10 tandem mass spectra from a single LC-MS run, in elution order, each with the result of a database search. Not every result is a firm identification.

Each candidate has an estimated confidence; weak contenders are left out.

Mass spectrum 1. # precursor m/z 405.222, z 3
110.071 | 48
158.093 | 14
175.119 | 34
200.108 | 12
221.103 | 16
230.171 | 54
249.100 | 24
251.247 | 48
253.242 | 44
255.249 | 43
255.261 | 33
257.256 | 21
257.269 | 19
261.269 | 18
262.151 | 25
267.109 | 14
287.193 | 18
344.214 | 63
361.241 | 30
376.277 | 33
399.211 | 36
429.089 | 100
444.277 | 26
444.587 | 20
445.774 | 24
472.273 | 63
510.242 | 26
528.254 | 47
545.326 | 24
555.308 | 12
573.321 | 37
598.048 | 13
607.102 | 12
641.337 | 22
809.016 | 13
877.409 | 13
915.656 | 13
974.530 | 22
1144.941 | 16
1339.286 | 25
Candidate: no reliable match

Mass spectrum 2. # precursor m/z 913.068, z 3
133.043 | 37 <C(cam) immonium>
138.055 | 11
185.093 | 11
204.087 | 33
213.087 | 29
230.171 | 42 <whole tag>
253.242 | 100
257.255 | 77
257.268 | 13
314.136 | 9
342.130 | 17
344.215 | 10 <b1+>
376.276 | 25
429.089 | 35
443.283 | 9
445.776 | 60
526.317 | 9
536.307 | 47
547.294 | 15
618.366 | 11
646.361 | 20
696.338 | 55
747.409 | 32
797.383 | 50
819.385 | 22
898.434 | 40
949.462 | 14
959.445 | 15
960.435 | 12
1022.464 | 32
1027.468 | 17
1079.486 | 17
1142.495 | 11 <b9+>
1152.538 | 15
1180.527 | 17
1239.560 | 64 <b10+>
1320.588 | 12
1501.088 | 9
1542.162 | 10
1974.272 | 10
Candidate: (tmt)-NDDAHSSEGPSSC(cam)SPPSSSTTSTGR
Confidence in the match: 0.35

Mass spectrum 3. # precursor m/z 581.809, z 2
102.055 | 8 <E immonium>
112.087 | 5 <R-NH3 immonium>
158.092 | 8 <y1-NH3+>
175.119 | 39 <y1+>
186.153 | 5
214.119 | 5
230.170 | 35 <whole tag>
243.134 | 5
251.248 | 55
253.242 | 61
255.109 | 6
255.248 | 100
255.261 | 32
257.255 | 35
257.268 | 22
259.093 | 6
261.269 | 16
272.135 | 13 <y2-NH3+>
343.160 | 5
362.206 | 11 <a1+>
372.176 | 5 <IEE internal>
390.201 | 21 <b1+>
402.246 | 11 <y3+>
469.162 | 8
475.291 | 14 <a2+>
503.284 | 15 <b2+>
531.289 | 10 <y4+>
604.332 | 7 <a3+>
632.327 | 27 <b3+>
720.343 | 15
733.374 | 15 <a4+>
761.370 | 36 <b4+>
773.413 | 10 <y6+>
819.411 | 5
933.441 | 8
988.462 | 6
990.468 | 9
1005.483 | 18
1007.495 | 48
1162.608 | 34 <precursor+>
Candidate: (tmt)-C(cam)IEELNR
Confidence in the match: 0.65

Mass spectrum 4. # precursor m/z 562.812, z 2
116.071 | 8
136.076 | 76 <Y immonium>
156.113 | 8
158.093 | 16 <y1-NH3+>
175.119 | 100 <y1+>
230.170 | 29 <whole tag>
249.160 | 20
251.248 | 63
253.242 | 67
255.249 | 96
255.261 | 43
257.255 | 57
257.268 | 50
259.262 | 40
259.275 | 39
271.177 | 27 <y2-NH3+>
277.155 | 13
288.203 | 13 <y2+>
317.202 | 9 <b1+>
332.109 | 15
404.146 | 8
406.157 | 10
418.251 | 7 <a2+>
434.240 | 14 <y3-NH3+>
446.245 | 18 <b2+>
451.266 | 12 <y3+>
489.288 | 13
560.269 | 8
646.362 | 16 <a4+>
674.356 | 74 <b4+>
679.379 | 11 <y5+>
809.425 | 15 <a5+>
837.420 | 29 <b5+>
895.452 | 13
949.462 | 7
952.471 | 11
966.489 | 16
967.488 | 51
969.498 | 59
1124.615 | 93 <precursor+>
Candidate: (tmt)-SEDIYLR
Confidence in the match: 0.70

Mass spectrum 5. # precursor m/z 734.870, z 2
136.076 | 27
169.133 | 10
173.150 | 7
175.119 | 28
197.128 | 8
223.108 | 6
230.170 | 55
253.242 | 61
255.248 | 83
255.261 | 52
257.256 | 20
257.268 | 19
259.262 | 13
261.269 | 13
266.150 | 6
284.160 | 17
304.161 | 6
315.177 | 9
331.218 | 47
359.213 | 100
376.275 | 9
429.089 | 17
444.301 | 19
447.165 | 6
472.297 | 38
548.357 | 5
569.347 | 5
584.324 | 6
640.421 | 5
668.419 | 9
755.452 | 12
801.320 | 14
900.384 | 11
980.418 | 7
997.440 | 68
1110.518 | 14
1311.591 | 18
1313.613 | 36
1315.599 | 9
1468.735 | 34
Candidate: no peptide assigned

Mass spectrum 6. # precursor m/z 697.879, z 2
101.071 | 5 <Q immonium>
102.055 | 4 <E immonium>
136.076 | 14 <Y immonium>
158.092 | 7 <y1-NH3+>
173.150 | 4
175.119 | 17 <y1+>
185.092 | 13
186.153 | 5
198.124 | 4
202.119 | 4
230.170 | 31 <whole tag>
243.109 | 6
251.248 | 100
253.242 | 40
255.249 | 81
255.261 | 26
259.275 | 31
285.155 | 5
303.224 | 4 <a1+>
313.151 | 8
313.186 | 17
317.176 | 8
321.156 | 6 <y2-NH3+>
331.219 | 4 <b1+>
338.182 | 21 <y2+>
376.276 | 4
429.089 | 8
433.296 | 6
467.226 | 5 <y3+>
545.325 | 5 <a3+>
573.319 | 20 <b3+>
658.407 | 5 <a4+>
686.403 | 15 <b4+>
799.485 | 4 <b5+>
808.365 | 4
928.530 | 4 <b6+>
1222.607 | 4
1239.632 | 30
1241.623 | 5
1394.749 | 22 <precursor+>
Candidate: (tmt)-TNQIIEEYR
Confidence in the match: 0.98
Modified residues: a TMT 6/10/11-plex tag on the N-terminus | Elemental formula: C58[13C]4H100N15[15N]O20 | Taxon: Cyprinodon variegatus

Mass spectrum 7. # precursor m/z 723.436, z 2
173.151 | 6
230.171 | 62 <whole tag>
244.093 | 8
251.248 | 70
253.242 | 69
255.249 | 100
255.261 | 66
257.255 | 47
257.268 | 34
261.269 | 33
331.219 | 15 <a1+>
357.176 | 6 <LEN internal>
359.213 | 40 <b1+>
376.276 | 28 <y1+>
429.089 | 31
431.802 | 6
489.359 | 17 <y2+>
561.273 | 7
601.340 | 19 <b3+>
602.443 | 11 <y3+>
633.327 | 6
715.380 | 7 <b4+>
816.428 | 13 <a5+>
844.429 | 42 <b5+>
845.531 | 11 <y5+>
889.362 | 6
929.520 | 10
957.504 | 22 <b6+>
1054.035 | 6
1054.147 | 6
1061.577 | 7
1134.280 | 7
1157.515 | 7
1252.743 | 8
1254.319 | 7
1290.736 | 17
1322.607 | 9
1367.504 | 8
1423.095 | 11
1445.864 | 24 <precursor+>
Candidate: (tmt)-ELENELIK(tmt)
Confidence in the match: 0.85
Modified residues: a TMT 6/10/11-plex tag on the N-terminus and a TMT 6/10/11-plex tag on K8 | Elemental formula: C59[13C]8H114N12[15N]2O20

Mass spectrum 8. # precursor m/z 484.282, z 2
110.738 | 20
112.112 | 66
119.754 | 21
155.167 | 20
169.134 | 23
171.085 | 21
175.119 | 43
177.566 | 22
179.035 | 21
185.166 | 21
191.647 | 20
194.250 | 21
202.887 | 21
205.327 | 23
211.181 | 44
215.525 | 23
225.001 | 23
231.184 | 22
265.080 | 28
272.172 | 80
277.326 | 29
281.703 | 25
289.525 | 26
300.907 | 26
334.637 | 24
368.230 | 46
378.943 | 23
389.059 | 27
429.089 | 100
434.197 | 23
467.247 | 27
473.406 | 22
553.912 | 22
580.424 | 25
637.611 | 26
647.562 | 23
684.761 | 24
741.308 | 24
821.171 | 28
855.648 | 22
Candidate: no reliable match

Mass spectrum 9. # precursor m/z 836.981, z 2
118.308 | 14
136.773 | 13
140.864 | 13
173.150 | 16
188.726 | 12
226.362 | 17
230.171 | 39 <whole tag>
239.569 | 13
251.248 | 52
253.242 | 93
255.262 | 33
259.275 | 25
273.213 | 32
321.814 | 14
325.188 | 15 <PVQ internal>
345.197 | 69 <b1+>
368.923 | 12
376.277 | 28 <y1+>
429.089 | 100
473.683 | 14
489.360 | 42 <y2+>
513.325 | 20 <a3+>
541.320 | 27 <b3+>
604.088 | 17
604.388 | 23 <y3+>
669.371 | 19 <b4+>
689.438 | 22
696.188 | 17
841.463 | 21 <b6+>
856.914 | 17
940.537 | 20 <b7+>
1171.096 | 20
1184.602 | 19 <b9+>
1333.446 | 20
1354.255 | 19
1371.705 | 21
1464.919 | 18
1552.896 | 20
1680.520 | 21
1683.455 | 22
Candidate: (tmt)-DPVQTAVEDIK(tmt)
Confidence in the match: 0.98
Modified residues: a TMT 6/10/11-plex tag on the N-terminus and a TMT 6/10/11-plex tag on K11 | Elemental formula: C68[13C]8H127N15[15N]2O24 | Taxon: Cyprinodon variegatus

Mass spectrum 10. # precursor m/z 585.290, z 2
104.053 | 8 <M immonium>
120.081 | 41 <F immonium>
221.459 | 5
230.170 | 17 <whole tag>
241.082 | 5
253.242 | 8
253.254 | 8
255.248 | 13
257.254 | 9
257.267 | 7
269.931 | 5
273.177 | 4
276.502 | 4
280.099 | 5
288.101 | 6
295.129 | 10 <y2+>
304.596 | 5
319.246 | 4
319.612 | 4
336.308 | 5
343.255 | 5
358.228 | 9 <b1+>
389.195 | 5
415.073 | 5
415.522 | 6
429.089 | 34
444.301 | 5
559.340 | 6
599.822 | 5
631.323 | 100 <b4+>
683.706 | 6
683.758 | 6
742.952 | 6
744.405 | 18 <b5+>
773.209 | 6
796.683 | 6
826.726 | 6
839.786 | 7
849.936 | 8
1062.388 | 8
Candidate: (tmt)-QASDIMFE
Confidence in the match: 0.40

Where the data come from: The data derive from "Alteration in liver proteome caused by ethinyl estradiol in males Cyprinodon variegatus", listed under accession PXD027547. The sample was taken from Cyprinodon variegatus. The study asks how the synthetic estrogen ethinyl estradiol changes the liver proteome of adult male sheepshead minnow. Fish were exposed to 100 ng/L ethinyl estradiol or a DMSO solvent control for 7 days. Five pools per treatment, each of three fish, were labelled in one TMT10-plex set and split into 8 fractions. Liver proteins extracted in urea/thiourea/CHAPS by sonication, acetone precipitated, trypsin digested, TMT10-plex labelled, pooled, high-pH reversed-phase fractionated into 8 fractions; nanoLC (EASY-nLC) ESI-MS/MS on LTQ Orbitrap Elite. The enzyme used for digestion was trypsin. Spectra were acquired on LTQ Orbitrap Elite.